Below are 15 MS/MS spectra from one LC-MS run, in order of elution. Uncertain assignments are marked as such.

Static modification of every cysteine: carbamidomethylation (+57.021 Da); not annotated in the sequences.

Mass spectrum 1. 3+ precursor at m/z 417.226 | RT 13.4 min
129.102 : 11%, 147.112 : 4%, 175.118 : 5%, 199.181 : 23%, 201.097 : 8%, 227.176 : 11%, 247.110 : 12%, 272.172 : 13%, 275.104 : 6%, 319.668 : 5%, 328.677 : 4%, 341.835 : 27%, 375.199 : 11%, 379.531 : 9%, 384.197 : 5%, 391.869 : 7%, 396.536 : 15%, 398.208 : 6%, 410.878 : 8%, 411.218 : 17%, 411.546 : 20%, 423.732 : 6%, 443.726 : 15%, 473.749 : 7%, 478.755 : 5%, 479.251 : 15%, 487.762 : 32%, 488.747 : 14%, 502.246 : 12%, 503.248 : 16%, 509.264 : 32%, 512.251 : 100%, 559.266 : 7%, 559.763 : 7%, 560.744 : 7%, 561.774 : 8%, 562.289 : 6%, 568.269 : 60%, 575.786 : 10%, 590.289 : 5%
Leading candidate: IIHTEEKSHR, probable, 90%
Explained intensity: 44%
Identified fragments:
y1	175.12
a2	199.18
b2	227.18
y5-H2O(2+)	319.67
y5(2+)	328.68
y8(3+)	341.84
y9(3+)	379.53
y6-H2O(2+)	384.20
precursor-H2O(3+)	411.22
precursor-NH3(3+)	411.55
y7(2+)	443.73
y8-H2O(2+)	503.25
y8(2+)	512.25

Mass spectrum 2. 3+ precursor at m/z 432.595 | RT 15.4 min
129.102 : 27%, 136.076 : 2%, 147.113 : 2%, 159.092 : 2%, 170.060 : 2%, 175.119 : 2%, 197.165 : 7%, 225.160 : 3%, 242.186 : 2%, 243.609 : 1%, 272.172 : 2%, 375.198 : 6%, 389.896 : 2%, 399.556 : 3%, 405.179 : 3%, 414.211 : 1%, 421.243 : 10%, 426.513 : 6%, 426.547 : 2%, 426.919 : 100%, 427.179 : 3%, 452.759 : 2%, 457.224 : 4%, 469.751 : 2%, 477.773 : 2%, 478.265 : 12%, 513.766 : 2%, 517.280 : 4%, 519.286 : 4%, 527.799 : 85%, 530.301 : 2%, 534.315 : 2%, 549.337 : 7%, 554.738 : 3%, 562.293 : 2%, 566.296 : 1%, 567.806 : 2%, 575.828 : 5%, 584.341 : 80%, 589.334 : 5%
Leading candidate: KIVNHYLRPR, confident, 99%
Explained intensity: 75%
Identified fragments:
imm Y	136.08
y1	175.12
b2-NH3	225.16
b2	242.19
y2	272.17
y9(3+)	389.90
internal HYL	414.21
y6(2+)	421.24
precursor-NH3(3+)	426.92
y7-NH3(2+)	469.75
y7(2+)	478.27
y8-NH3(2+)	519.29
y8(2+)	527.80
y9-NH3(2+)	575.83
y9(2+)	584.34

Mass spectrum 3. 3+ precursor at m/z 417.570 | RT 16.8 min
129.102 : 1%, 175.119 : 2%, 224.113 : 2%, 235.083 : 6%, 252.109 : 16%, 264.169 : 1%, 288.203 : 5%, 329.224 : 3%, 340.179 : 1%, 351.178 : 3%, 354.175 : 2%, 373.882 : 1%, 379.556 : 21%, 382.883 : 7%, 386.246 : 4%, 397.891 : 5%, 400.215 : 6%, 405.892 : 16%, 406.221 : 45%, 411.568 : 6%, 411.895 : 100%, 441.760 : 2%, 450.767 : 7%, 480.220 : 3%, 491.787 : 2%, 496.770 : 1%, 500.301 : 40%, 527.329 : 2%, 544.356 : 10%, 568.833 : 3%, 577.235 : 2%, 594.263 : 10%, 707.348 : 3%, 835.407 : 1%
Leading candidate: NHVENLQKLR, confident, 99%
Explained intensity: 76%
Identified fragments:
y1	175.12
a2	224.11
b2-NH3	235.08
b2	252.11
y4-NH3(2+)	264.17
y2	288.20
y5(2+)	329.22
b3	351.18
b6(2+)	354.18
y9(3+)	379.56
y6(2+)	386.25
precursor-H2O(3+)	411.57
precursor-NH3(3+)	411.90
y7-H2O(2+)	441.76
y7(2+)	450.77
b4	480.22
y8-NH3(2+)	491.79
y8(2+)	500.30
y4-NH3	527.33
y4	544.36
y9(2+)	568.83
b5-NH3	577.24
b5	594.26
b6	707.35
b7	835.41

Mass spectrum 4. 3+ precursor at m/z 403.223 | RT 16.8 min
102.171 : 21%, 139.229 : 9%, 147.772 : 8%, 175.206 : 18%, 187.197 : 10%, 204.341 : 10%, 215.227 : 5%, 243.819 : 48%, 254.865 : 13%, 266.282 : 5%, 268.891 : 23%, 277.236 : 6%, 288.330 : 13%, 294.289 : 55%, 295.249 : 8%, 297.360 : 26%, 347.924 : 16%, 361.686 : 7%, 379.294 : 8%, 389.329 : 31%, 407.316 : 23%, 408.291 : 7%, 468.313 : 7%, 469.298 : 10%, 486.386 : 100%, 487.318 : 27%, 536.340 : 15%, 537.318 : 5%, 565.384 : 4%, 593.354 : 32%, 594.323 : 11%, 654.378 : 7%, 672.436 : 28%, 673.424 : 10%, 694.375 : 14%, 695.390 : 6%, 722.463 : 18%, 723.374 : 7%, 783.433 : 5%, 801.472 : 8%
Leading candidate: RHLEGEPTLR, possible, 60%
Identified fragments:
b6(2+)	361.69

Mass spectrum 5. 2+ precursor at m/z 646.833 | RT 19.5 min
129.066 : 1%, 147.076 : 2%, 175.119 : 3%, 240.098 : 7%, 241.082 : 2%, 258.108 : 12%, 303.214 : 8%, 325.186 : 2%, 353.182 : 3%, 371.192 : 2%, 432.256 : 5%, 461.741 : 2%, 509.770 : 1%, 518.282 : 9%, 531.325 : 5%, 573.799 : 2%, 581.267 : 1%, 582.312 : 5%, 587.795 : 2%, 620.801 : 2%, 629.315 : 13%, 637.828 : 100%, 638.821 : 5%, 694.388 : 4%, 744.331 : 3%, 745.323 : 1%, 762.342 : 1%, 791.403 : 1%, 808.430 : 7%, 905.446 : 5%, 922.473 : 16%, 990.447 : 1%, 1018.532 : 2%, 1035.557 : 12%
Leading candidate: EQINNYVEKR, confident, 99%
Explained intensity: 89%
Identified fragments:
y1	175.12
b2-H2O	240.10
b2-NH3	241.08
b2	258.11
y2	303.21
b3-H2O	353.18
b3	371.19
y3	432.26
y7(2+)	461.74
y8-NH3(2+)	509.77
y8(2+)	518.28
y4	531.33
y9-NH3(2+)	573.80
b5-H2O	581.27
y9(2+)	582.31
precursor-H2O(2+)	637.83
y5	694.39
b6-H2O	744.33
b6	762.34
y6-NH3	791.40
y6	808.43
y7-NH3	905.45
y7	922.47
b8	990.45
y8-NH3	1018.53
y8	1035.56

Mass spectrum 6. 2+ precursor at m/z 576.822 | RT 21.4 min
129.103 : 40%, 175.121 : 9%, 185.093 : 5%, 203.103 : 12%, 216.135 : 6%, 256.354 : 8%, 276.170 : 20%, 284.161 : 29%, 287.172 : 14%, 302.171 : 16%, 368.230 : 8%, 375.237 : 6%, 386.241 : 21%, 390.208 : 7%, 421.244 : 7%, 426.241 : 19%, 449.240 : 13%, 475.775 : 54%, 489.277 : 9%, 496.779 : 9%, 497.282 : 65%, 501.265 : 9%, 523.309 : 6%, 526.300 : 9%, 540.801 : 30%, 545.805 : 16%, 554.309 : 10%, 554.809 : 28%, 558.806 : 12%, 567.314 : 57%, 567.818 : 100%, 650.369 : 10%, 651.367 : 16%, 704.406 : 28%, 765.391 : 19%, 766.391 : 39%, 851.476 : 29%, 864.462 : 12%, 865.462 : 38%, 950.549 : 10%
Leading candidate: TTVFKSVTNR, confident, 99%
Explained intensity: 45%
Identified fragments:
y1	175.12
b2-H2O	185.09
b2	203.10
internal KS	216.14
internal FK	276.17
b3-H2O	284.16
b3	302.17
y3	390.21
a4	421.24
y7(2+)	426.24
b4	449.24
y8(2+)	475.78
y4	489.28
y9(2+)	526.30
precursor-H2O(2+)	567.82
y6	704.41
y7	851.48
y8	950.55
Further peaks fit a co-eluting peptide: ASKVDQFVTR [z=2] - b3 287.17, y3 375.24, b4 386.24, b5 501.27, y6 765.39, y7 864.46

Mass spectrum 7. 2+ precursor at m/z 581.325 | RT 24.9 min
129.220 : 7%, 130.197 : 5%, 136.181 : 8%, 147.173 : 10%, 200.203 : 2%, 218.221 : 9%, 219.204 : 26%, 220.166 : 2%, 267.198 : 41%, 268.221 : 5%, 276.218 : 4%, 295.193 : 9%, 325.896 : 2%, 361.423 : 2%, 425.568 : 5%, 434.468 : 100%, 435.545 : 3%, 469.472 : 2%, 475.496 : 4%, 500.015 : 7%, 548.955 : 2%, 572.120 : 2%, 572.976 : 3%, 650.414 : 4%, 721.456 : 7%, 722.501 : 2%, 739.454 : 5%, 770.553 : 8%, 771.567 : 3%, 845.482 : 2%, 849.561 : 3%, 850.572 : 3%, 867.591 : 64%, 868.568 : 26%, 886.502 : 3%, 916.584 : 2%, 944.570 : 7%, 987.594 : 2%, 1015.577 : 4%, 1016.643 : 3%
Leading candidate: YMPPRSLVAK, possible, 60%
Identified fragments: -

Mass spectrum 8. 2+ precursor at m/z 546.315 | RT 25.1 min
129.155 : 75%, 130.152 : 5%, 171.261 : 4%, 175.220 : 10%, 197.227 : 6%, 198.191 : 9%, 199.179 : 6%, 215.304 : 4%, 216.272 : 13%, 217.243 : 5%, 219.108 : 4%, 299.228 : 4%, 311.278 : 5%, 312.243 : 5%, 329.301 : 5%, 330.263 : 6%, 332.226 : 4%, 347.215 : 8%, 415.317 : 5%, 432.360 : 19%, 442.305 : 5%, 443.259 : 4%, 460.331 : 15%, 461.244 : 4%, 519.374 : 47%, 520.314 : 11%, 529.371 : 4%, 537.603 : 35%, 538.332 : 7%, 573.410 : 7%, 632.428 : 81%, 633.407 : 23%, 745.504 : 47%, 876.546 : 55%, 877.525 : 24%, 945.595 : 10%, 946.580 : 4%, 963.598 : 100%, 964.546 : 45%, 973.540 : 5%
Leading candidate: KSMIISASVR, possible, 60%
Identified fragments: -

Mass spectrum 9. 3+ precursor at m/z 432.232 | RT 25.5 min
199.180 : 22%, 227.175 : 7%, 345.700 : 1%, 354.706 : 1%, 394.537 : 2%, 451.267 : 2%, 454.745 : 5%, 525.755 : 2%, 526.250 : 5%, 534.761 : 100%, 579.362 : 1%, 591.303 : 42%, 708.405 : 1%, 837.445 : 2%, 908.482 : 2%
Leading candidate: IICAEEKLYR, confident, 99%
Explained intensity: 100%
Identified fragments:
a2	199.18
b2	227.18
y5-H2O(2+)	345.70
y5(2+)	354.71
y9(3+)	394.54
y3	451.27
y7(2+)	454.75
y8-H2O(2+)	525.76
y8-NH3(2+)	526.25
y8(2+)	534.76
y4	579.36
y9(2+)	591.30
y5	708.41
y6	837.45
y7	908.48

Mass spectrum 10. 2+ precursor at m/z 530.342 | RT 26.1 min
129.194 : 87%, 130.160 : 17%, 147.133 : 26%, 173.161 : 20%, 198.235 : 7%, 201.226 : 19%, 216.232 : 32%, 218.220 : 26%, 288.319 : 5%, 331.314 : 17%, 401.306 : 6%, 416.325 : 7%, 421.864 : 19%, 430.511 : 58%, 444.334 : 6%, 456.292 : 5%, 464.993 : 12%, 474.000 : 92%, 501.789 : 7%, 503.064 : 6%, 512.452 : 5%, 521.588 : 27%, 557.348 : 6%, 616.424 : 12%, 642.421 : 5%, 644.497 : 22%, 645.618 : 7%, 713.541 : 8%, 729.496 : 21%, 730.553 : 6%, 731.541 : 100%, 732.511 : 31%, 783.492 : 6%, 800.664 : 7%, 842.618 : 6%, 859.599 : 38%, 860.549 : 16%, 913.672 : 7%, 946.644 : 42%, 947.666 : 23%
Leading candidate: ISKSSLILAK, possible, 60%
Identified fragments: -

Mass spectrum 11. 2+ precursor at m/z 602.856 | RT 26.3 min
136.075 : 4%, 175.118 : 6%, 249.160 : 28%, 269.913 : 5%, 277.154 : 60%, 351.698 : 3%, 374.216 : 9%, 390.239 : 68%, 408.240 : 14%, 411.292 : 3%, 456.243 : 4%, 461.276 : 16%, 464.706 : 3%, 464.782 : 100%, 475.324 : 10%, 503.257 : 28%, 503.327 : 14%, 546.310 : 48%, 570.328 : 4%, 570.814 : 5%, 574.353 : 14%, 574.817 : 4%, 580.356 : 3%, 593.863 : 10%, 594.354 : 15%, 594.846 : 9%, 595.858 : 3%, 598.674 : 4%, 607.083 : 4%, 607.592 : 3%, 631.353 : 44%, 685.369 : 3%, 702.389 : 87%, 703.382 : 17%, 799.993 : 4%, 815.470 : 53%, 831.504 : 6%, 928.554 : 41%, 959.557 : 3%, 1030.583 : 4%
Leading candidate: IYLIAKEQAR, confident, 99%
Explained intensity: 86%
Identified fragments:
imm Y	136.08
y1	175.12
a2	249.16
b2	277.15
y6(2+)	351.70
y3	374.22
b3	390.24
y7(2+)	408.24
internal YLIA	461.28
y8(2+)	464.78
y4	503.26
b4	503.33
y9(2+)	546.31
b5	574.35
y5	631.35
y6-NH3	685.37
y6	702.39
y7	815.47
b7	831.50
y8	928.55
b8	959.56
b9	1030.58

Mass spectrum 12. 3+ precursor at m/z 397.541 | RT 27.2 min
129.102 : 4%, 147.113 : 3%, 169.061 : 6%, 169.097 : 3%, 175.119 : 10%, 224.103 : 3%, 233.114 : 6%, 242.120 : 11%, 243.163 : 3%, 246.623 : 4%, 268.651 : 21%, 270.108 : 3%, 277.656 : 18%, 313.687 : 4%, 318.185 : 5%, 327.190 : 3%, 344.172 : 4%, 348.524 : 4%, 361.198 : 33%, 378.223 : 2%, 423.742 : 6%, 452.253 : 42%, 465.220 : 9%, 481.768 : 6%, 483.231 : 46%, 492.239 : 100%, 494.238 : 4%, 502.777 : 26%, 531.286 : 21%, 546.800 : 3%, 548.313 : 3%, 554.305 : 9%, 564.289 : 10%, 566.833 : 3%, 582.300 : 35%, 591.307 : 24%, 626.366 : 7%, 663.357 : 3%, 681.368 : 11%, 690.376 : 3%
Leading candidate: EGTGRVVMWR, confident, 99%
Explained intensity: 74%
Identified fragments:
b2-H2O	169.06
y1	175.12
b5-H2O(2+)	242.12
y3(2+)	246.62
b3-H2O	270.11
y2-NH3	344.17
y2	361.20
y6(2+)	423.74
y7(2+)	452.25
b5-H2O	483.23
y3	492.24
y8(2+)	502.78
y9(2+)	531.29
b6-H2O	582.30
y4	591.31
b7-H2O	681.37
y5	690.38

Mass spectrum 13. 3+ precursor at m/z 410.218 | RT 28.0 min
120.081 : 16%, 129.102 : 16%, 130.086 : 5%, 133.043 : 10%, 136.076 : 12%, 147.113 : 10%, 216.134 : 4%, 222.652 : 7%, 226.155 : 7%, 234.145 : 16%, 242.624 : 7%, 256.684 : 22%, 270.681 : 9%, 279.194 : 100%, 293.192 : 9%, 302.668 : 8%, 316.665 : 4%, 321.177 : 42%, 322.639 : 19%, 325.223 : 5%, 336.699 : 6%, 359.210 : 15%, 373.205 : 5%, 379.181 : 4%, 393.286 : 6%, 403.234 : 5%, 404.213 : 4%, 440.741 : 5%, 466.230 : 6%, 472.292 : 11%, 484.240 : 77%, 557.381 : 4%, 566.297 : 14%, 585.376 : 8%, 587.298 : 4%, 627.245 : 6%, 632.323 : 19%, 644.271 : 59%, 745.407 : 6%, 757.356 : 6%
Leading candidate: PKVFLCYSSK, confident, 99%
Explained intensity: 65%
Identified fragments:
imm F	120.08
y1-H2O	129.10
y1-NH3	130.09
imm C(cam)	133.04
imm Y	136.08
y1	147.11
y2-H2O	216.13
b2	226.16
y2	234.15
y4(2+)	242.62
b5(2+)	293.19
y3	321.18
y5(2+)	322.64
b3	325.22
b6(2+)	373.21
y6(2+)	379.18
precursor-H2O(3+)	404.21
y4-H2O	466.23
b4	472.29
y4	484.24
a5	557.38
y9(2+)	566.30
b5	585.38
y5-NH3	627.25
y5	644.27
b6	745.41
y6	757.36

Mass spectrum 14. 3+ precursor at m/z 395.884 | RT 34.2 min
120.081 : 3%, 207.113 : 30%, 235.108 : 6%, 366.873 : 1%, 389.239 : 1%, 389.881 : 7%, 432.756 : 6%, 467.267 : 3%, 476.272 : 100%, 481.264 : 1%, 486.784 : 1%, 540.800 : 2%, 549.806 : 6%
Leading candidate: SFSSFSRLVR, probable, 90%
Explained intensity: 98%
Identified fragments:
imm F	120.08
a2	207.11
b2	235.11
y9(3+)	366.87
y6(2+)	389.24
precursor-H2O(3+)	389.88
y7(2+)	432.76
y8-H2O(2+)	467.27
y8(2+)	476.27
y9-H2O(2+)	540.80
y9(2+)	549.81

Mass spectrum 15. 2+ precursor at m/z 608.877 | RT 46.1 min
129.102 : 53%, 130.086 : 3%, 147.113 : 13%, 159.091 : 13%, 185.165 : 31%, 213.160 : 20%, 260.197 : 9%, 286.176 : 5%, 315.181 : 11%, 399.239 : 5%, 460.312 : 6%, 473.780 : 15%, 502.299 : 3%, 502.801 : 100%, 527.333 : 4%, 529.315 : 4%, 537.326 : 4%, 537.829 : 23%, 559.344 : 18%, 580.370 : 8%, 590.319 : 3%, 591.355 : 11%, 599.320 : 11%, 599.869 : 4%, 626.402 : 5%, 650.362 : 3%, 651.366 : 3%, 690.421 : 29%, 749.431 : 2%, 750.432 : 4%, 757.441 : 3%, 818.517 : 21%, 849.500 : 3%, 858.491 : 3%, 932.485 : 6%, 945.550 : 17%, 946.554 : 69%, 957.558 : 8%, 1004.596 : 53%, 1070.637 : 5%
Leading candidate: VIWKVMSILK, confident, 99%
Explained intensity: 70%
Identified fragments:
y1-H2O	129.10
y1-NH3	130.09
y1	147.11
imm W	159.09
a2	185.17
b2	213.16
y2	260.20
internal WK	315.18
b3	399.24
y4	460.31
y8(2+)	502.80
b4	527.33
y9(2+)	559.34
y5	591.36
precursor-H2O(2+)	599.87
b5	626.40
y6	690.42
b6	757.44
y7	818.52
b8	957.56
y8	1004.60
b9	1070.64

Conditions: The sample: run type: standard. Fragmented using HCD. The peptides are synthetic standards.